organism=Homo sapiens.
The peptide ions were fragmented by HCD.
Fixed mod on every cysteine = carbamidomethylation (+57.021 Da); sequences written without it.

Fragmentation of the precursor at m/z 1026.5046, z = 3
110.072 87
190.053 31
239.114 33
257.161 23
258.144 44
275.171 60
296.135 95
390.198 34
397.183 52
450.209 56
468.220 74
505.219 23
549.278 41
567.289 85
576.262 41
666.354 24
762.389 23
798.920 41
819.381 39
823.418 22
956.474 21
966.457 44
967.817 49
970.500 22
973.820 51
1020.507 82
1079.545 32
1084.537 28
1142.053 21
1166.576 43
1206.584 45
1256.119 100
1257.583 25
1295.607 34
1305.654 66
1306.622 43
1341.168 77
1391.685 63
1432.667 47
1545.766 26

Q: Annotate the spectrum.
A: [(275.171, "y2 +QK"), (390.198, "y3 +D"), (505.219, "y4 +D"), (576.262, "y5 +A"), (819.381, "y8 +GSV"), (966.457, "y9 +F"), (1079.545, "y10 +L"), (1166.576, "y11 +S"), (1295.607, "y12 +E"), (1432.667, "y13 +H"), (1545.766, "y14 +L"), (1084.537, "y19++"), (1142.053, "y20++ +D"), (1206.584, "y21++ +E"), (1256.119, "y22++ +V"), (1305.654, "y23++ +V"), (1341.168, "y24++ +A"), (1391.685, "y25++ +T"), (973.820, "y26+++ +H"), (296.135, "b3 +TGH"), (397.183, "b4 +T"), (468.220, "b5 +A"), (567.289, "b6 +V"), (666.354, "b7 +V"), (823.418, "b15++"), (956.474, "b17++ +HE"), (257.161, "y2-H2O"), (258.144, "y2-NH3"), (450.209, "b5-H2O"), (549.278, "b6-H2O"), (1020.507, "precursor-H2O+++"), (239.114, "internal HT"), (110.072, "Imm-H")]

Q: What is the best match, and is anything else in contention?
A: TGHTAVVEDVSWHLLHESLFGSVADDQK
Confidence: very high, 99%